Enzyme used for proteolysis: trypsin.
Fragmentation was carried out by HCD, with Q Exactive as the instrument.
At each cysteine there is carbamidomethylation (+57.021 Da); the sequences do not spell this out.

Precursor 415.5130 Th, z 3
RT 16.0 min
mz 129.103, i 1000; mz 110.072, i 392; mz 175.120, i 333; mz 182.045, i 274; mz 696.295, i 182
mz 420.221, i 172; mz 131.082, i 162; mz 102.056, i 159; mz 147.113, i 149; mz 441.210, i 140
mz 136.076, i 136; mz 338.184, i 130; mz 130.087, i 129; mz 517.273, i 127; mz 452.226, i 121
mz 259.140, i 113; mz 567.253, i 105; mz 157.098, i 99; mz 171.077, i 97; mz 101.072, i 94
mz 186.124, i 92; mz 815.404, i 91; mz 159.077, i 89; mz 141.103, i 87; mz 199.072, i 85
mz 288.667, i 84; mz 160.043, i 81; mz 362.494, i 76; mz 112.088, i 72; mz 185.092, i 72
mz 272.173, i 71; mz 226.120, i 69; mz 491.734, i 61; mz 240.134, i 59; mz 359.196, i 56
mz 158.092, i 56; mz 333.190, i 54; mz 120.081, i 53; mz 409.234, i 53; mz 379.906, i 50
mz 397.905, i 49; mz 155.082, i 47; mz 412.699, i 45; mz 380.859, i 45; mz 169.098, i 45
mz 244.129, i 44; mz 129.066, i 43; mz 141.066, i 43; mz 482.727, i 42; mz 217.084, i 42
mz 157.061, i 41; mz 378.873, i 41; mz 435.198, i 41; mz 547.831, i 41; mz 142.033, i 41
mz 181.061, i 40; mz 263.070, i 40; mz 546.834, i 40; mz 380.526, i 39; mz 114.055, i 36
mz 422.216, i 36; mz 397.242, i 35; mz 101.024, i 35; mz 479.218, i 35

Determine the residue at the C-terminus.
R, that is, arginine.

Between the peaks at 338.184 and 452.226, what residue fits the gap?
With a residue mass of 114.043, asparagine (N) matches the gap of 114.042.

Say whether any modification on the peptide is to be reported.
Yes. The peptide carries the following: oxidation on M2.

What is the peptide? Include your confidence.
DM(ox)TGKEDNYR
Estimated confidence: confident

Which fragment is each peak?
y1+ = 175.120; y5+ = 696.295; immonium E = 102.056; y7++ = 441.210; immonium Y = 136.076; y2+ = 338.184; y3+ = 452.226; y4+ = 567.253; b2-CH4SO+ = 199.072; immonium R-NH3 = 112.088; y8++ = 491.734; y1-NH3+ = 158.092; y6++ = 412.699; y8-H2O++ = 482.727; y3-NH3+ = 435.198; b2+ = 263.070